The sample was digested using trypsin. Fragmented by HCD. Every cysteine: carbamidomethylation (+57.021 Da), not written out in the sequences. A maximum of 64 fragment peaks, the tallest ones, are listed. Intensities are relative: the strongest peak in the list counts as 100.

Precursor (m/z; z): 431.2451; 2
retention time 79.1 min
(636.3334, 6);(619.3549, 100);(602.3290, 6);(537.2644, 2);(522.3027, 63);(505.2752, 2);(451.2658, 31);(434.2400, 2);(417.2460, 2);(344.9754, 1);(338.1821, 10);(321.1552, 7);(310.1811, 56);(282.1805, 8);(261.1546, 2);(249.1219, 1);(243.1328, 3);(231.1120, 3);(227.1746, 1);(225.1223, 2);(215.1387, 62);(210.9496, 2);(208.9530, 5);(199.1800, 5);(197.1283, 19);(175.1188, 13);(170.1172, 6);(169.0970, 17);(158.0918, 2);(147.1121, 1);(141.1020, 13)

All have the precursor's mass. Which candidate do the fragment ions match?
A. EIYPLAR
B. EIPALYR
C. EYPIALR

B.

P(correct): 99%
Peak assignments: 175.1188: y1 +R; 338.1821: y2 +Y; 451.2658: y3 +L; 522.3027: y4 +A; 619.3549: y5 +P; 310.1811: y5^2+; 243.1328: b2 +EI; 158.0918: y1-NH3; 321.1552: y2-NH3; 434.2400: y3-NH3; 505.2752: y4-NH3; 602.3290: y5-NH3; 225.1223: b2-H2O; 215.1387: a2; 141.1020: PA-CO internal; 169.0970: PA internal; 282.1805: IPA internal